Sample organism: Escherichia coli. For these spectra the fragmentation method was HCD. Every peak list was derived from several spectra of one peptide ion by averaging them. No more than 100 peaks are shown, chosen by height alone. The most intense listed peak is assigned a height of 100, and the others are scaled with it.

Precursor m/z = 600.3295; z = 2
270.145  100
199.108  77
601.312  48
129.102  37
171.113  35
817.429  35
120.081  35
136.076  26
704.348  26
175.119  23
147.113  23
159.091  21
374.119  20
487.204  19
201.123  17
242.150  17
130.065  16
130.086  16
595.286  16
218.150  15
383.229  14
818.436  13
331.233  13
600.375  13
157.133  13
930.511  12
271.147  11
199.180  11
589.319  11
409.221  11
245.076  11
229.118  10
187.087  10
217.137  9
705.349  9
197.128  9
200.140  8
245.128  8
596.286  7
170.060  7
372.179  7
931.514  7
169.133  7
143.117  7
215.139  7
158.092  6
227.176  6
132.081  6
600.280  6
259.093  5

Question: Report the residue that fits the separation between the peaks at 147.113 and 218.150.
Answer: A difference of 71.037 is observed; it matches alanine (A), residue mass 71.037.

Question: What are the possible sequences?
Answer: (fo)-GLALLDEELAK (99%)

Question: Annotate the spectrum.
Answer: y1-H2O 129.102, y1-NH3 130.086, y1 147.113, a2 171.113, b2 199.108, int(LL-CO) 199.180, y2-H2O 200.140, y2-NH3 201.123, y2 218.150, int(LL) 227.176, int(LD) 229.118, a3 242.150, int(DE) 245.076, int(EE) 259.093, b3 270.145, b3 isotope 271.147, y3 331.233, int(EEL) 372.179, int(DEE) 374.119, b4 383.229, y7++ 409.221, int(LDEE) 487.204, y5 589.319, y6 704.348, y6 isotope 705.349, y7 817.429, y7 isotope 818.436, y8 930.511, y8 isotope 931.514

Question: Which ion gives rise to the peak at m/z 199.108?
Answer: For m/z 199.108, the assignment is b2: the first 2 residues (GL), charge 1+.